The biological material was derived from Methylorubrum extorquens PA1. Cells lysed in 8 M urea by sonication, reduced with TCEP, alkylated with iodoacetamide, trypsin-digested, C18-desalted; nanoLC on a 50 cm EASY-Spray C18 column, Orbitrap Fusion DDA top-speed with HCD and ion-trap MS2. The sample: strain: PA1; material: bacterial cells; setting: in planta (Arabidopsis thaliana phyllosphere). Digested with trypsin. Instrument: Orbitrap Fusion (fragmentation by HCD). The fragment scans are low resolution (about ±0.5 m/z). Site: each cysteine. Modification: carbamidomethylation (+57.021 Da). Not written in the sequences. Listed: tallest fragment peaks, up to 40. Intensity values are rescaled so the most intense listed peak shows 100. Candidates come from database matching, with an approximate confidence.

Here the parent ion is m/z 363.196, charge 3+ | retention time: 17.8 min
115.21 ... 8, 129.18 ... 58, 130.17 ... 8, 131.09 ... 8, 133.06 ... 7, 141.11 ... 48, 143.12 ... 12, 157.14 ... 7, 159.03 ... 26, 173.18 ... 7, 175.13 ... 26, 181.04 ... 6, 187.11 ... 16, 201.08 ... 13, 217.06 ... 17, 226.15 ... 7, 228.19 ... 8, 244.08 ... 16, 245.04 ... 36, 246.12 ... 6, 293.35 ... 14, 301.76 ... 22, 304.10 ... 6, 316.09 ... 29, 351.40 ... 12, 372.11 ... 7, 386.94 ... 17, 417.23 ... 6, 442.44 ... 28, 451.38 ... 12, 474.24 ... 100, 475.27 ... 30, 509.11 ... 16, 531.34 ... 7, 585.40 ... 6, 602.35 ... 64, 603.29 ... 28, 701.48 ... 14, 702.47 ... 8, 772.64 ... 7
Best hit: ADEAVKGLER
How sure: very strong
Formula: C45H78N14O17
Calculated monoisotopic mass: 1086.5669 Da
Intensity explained: 63%
Bonds covered: 9 of 9
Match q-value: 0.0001
Neutral mass: 1086.566 Da
Annotation:
115.21 ... 8 "?", 129.18 ... 58 "?", 130.17 ... 8 "?", 131.09 ... 8 "?", 133.06 ... 7 "?", 141.11 ... 48 "?", 143.12 ... 12 "?", 157.14 ... 7 "y1-18", 159.03 ... 26 "a2", 173.18 ... 7 "?", 175.13 ... 26 "y1", 181.04 ... 6 "?", 187.11 ... 16 "b2", 201.08 ... 13 "?", 217.06 ... 17 "?", 226.15 ... 7 "?", 228.19 ... 8 "?", 244.08 ... 16 "b5(2+)", 245.04 ... 36 "?", 246.12 ... 6 "?", 293.35 ... 14 "?", 301.76 ... 22 "y5(2+)", 304.10 ... 6 "y2", 316.09 ... 29 "b3", 351.40 ... 12 "y6(2+)", 372.11 ... 7 "?", 386.94 ... 17 "y7(2+)", 417.23 ... 6 "y3", 442.44 ... 28 "y8-18(2+)", 451.38 ... 12 "y8(2+)", 474.24 ... 100 "y4", 475.27 ... 30 "y4 isotope", 509.11 ... 16 "y9(2+)", 531.34 ... 7 "?", 585.40 ... 6 "y5-17", 602.35 ... 64 "y5", 603.29 ... 28 "y5 isotope", 701.48 ... 14 "y6", 702.47 ... 8 "y6 isotope", 772.64 ... 7 "?"